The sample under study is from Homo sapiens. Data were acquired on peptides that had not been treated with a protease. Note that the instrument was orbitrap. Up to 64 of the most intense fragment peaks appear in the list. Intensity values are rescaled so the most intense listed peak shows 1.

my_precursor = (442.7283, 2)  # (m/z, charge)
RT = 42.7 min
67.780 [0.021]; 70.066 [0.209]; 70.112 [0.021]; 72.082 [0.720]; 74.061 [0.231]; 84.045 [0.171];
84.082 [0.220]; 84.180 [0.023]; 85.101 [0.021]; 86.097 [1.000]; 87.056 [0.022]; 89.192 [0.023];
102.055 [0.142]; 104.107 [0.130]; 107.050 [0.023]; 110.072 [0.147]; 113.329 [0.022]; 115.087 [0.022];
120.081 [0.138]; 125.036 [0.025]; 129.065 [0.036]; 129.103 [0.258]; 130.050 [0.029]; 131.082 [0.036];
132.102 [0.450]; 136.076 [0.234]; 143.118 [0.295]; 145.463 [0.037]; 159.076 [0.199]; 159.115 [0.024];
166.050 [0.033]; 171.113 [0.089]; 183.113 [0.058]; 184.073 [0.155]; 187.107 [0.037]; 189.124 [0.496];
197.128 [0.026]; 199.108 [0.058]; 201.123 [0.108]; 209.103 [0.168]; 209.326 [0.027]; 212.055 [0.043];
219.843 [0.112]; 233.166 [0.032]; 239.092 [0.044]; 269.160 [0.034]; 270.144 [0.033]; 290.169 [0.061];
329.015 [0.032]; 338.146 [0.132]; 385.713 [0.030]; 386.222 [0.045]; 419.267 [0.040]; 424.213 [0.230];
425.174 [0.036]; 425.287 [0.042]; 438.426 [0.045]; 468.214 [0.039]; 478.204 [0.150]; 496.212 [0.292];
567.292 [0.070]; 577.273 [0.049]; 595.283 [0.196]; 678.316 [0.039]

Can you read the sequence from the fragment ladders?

The precursor, m/z 442.7283 with charge state 2+, has neutral mass 883.442 Da.

y ions: C-terminus first, starting mass water plus a proton (19.018):
y1 132.102: +113.084 = L/I
y2 189.124: +57.022 = G
y3 290.169: +101.045 = T
From: last y ion; to: whole peptide (MH+); difference: 594.28 = an unassigned stretch

b series from the N-terminal end, starting value H+ (1.007):
b2 209.103: +208.096 = a gap that fits A + H (order open)
b3 338.146: +129.043 = E
b4 425.174: +87.028 = S
b5 496.212: +71.038 = A
b6 595.283: +99.071 = V
Remaining mass between the last b ion and MH+ - H2O: 271.16 = an unassigned stretch

Putting the steps together: <208.096>ESAVTGL. This is not a full sequence. Mass does not tell L from I, so L stands for either.

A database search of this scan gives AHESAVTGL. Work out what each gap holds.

The gap of 208.096 is AH, calculated 208.096.
Total: 883.440 Da calculated, 883.442 Da from the precursor.

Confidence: near certain
Peak labels:
72.082 → immonium V
74.061 → immonium T
84.045 → immonium E-H2O
86.097 → immonium L/I
102.055 → immonium E
110.072 → immonium H
131.082 → SA-CO internal
132.102 → y1
159.076 → SA internal
171.113 → y2-H2O
183.113 → VT-H2O internal
189.124 → y2
201.123 → VT internal
209.103 → b2
290.169 → y3
338.146 → b3
425.174 → b4
478.204 → b5-H2O
496.212 → b5
567.292 → a6
577.273 → b6-H2O
595.283 → b6
678.316 → b7-H2O